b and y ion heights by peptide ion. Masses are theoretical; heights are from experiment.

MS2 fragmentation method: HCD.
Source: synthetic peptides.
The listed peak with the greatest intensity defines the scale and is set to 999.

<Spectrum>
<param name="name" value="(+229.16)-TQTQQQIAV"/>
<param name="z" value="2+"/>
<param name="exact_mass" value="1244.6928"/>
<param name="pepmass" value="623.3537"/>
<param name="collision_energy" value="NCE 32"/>
<msms>
  <peak mz="118.086" intensity="50" annotation="y1"/>
  <peak mz="189.123" intensity="170" annotation="y2"/>
  <peak mz="459.276" intensity="330" annotation="b2"/>
  <peak mz="560.324" intensity="460" annotation="b3"/>
  <peak mz="688.383" intensity="999" annotation="b4"/>
  <peak mz="816.441" intensity="579" annotation="b5"/>
  <peak mz="944.500" intensity="929" annotation="b6"/>
  <peak mz="1057.584" intensity="200" annotation="b7"/>
</msms>
</Spectrum>

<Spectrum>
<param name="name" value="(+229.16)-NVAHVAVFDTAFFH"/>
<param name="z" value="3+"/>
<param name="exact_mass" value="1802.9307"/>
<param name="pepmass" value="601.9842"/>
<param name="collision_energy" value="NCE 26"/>
<msms>
  <peak mz="156.077" intensity="390" annotation="y1"/>
  <peak mz="303.145" intensity="140" annotation="y2"/>
  <peak mz="326.192" intensity="999" annotation="b4++"/>
  <peak mz="375.727" intensity="579" annotation="b5++"/>
  <peak mz="411.245" intensity="809" annotation="b6++"/>
  <peak mz="443.282" intensity="20" annotation="b2"/>
  <peak mz="450.214" intensity="60" annotation="y3"/>
  <peak mz="460.779" intensity="340" annotation="b7++"/>
  <peak mz="514.319" intensity="210" annotation="b3"/>
  <peak mz="521.251" intensity="30" annotation="y4"/>
  <peak mz="534.314" intensity="60" annotation="b8++"/>
  <peak mz="577.287" intensity="10" annotation="y10++"/>
  <peak mz="591.827" intensity="160" annotation="b9++"/>
  <peak mz="622.298" intensity="90" annotation="y5"/>
  <peak mz="642.351" intensity="70" annotation="b10++"/>
  <peak mz="645.817" intensity="20" annotation="y11++"/>
  <peak mz="651.378" intensity="170" annotation="b4"/>
  <peak mz="677.869" intensity="130" annotation="b11++"/>
  <peak mz="737.325" intensity="90" annotation="y6"/>
  <peak mz="750.446" intensity="30" annotation="b5"/>
  <peak mz="751.404" intensity="90" annotation="b12++"/>
  <peak mz="821.483" intensity="10" annotation="b6"/>
  <peak mz="824.938" intensity="30" annotation="b13++"/>
  <peak mz="884.394" intensity="200" annotation="y7"/>
  <peak mz="983.462" intensity="120" annotation="y8"/>
  <peak mz="1054.499" intensity="180" annotation="y9"/>
  <peak mz="1153.568" intensity="40" annotation="y10"/>
</msms>
</Spectrum>

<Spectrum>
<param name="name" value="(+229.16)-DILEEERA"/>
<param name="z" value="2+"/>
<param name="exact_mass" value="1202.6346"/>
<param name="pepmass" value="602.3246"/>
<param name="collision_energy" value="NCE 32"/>
<msms>
  <peak mz="246.156" intensity="310" annotation="y2"/>
  <peak mz="345.197" intensity="430" annotation="b1"/>
  <peak mz="375.199" intensity="999" annotation="y3"/>
  <peak mz="458.281" intensity="270" annotation="b2"/>
  <peak mz="504.241" intensity="250" annotation="y4"/>
  <peak mz="557.801" intensity="460" annotation="b7++"/>
  <peak mz="571.365" intensity="460" annotation="b3"/>
  <peak mz="633.284" intensity="70" annotation="y5"/>
  <peak mz="700.408" intensity="579" annotation="b4"/>
  <peak mz="746.368" intensity="160" annotation="y6"/>
  <peak mz="829.450" intensity="829" annotation="b5"/>
  <peak mz="859.452" intensity="320" annotation="y7"/>
  <peak mz="958.493" intensity="240" annotation="b6"/>
</msms>
</Spectrum>